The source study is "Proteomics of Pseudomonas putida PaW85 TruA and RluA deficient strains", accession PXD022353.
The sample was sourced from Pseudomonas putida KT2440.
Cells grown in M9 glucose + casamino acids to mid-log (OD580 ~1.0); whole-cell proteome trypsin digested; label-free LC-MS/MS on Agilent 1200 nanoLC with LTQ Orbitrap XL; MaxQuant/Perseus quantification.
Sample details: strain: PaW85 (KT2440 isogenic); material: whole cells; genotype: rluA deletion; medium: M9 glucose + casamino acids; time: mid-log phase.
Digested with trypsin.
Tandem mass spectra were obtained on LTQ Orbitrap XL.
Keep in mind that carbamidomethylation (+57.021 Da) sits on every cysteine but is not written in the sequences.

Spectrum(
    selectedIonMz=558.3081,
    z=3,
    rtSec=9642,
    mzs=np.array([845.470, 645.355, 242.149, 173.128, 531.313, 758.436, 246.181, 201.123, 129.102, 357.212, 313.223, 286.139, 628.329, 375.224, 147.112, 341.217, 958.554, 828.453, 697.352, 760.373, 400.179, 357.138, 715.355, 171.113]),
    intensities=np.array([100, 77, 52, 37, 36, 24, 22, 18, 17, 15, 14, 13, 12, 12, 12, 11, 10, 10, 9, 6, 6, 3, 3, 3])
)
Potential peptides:
1. AGLVADTSISLNGVEVK (almost certain, 99%)
Mods: none
Chemical formula: C72H125N19O26
Calculated mass: 1671.9043 Da
Intensity explained: 96%
Organism: Pseudomonas putida
Neutral mass: 1671.902 Da
Stretches of unproven order: A1-L3, A5-T7, G13-V14
Peak assignments: 129.102 is y1-H2O; 147.112 is y1; 171.113 is internal-GL; 173.128 is internal-SI-CO; 201.123 is internal-SI; 242.149 is b3; 246.181 is y2; 286.139 is internal-VAD; 313.223 is a4; 341.217 is b4; 357.212 is y3-H2O; 375.224 is y3; 400.179 is internal-NGVE; 531.313 is y5; 628.329 is b7; 645.355 is y6; 697.352 is b8-H2O; 715.355 is b8; 758.436 is y7; 845.470 is y8; 958.554 is y9